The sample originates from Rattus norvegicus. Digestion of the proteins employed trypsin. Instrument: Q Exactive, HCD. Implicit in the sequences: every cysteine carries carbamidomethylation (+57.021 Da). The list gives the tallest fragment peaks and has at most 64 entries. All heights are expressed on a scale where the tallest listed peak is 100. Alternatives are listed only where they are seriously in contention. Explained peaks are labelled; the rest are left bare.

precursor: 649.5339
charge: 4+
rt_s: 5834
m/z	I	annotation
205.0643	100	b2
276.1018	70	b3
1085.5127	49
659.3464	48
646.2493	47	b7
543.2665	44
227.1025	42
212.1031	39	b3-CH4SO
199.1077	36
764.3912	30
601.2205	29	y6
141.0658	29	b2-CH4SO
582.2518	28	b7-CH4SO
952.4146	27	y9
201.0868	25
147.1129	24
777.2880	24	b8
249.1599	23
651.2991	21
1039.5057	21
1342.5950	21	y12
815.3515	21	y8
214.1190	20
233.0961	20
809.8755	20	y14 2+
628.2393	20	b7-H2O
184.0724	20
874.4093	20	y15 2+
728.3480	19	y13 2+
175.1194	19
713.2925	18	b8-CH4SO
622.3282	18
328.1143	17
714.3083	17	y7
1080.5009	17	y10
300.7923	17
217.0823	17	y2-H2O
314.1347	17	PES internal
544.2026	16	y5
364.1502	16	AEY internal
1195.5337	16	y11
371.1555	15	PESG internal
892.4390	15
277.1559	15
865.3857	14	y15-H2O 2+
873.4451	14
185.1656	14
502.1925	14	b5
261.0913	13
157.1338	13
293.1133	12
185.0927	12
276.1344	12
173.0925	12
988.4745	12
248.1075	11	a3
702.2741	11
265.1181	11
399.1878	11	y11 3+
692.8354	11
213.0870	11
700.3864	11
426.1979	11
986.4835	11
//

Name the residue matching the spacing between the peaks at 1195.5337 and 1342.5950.
Subtraction gives 147.0613, which matches the residue mass of phenylalanine (F) (147.0684).

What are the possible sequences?
M[+15.9949]GAPESGMAEYLFDKHTLGHGDES
Assignment confidence: 0.99